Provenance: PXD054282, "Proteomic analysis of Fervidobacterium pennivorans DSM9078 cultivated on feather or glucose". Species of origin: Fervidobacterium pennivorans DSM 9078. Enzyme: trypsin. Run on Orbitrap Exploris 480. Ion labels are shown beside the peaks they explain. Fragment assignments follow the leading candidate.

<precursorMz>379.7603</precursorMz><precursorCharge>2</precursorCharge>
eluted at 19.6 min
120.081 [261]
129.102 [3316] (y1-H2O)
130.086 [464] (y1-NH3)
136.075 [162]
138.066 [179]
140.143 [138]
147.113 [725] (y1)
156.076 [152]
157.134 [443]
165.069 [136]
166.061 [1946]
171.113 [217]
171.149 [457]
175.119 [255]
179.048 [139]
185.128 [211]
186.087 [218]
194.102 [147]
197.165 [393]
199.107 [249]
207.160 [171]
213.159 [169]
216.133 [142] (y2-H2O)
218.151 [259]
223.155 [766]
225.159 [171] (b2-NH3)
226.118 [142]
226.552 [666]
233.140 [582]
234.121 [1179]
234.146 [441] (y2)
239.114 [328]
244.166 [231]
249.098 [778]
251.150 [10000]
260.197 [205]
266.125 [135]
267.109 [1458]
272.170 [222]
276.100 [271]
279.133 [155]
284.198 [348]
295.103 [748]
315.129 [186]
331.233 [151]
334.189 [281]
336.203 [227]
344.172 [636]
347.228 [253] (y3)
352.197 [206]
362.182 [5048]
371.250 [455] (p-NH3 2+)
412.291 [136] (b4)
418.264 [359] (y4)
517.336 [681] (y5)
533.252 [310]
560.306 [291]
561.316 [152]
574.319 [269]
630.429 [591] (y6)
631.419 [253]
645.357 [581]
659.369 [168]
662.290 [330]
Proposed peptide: KLVALSK, high
Chemical formula: C35H67N9O9; Intensity explained: 19%; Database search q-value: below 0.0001; Organism: Fervidobacterium pennivorans; Neutral mass: 757.506 Da; Stretches of unproven order: none